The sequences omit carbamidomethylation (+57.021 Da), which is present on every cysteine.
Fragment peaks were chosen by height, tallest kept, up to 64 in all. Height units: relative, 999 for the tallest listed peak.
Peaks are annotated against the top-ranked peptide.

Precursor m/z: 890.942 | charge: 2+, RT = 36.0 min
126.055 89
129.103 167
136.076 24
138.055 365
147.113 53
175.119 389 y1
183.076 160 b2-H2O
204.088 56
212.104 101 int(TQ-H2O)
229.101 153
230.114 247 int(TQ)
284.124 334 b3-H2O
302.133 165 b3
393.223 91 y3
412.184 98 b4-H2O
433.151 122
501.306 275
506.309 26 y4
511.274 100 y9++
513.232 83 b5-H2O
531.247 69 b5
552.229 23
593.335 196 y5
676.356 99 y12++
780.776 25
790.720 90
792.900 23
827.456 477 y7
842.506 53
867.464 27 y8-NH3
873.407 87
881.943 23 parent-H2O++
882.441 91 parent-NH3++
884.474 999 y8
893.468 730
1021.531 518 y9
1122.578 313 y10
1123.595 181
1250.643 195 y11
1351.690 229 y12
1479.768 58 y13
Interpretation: (+42.01)-SATQTQTHGPHSLAFR - 99%
Modified residues: acetylation on the N-terminus
Calculated monoisotopic mass: 1779.8652 Da

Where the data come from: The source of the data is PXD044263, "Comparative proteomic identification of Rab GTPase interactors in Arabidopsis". The sample under study is from Arabidopsis thaliana. Digestion of the proteins employed trypsin. Instrument | Q Exactive.